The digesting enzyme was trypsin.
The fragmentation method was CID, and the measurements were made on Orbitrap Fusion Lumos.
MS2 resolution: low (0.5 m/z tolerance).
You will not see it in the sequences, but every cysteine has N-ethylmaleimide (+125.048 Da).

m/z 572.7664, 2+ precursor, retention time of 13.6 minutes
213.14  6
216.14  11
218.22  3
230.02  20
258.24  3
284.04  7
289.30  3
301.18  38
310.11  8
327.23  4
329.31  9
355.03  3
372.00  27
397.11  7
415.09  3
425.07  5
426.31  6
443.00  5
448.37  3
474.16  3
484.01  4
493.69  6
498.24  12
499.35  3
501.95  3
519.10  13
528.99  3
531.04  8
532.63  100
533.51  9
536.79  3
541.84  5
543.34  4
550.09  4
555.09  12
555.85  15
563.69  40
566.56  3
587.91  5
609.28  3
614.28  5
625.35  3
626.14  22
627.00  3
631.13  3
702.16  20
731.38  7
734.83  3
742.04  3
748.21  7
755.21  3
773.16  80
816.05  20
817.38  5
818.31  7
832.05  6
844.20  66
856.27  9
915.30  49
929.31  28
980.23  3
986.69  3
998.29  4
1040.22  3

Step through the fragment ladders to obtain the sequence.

Precursor at m/z 572.7664 and 2+, hence neutral mass 1143.518 Da.

y ions read from the C-terminal end; the starting point is water plus a proton (19.018):
y2 310.11: +291.09 = a gap (could be K/Q + Y, in either order)
y3 397.11: +87.00 = S
y4 498.24: +101.13 = T
y5 626.14: +127.90 = K/Q
y6 773.16: +147.02 = F
y7 844.20: +71.04 = A
y8 915.30: +71.10 = A
MH+ exceeds the last y ion by 229.23, corresponding to a gap (could be D + N, or K/Q + T, in either order)

b ladder from the N-terminus, baseline proton = 1.007:
b2 230.02: +229.01 = a gap (could be D + N, or K/Q + T, in either order)
b3 301.18: +71.16 = A
b4 372.00: +70.82 = A
b5 519.10: +147.10 = F
b7 748.21: +229.11 = a gap (could be D + N, or K/Q + T, in either order)
b9 998.29: +250.08 = a gap (could be H + L/I, or S + Y, in either order)
Between the last b ion and the whole peptide (MH+ - H2O): 128.22 = K/Q

Given the precursor mass, the b ion at 998.29 and the y ion at 310.11 break bonds that are 162.87 apart: Y

From these steps alone: [229.01]AAF(K/Q)TSY(K/Q).

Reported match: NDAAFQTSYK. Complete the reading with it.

- ND: calculated 229.070, observed 229.01
Whole peptide: calculated 1143.520 Da, measured 1143.518.

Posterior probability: 99%
Peaks accounted for:
* 310.11 = y2+
* 397.11 = y3+
* 498.24 = y4+
* 626.14 = y5+
* 773.16 = y6+
* 844.20 = y7+
* 915.30 = y8+
* 230.02 = b2+
* 301.18 = b3+
* 372.00 = b4+
* 519.10 = b5+
* 748.21 = b7+
* 998.29 = b9+
* 755.21 = y6-H2O+
* 284.04 = b3-NH3+
* 355.03 = b4-NH3+
* 818.31 = b8-NH3+
* 980.23 = b9-H2O+
* 563.69 = parent-H2O++
* 499.35 = y4+ isotope
* 627.00 = y5+ isotope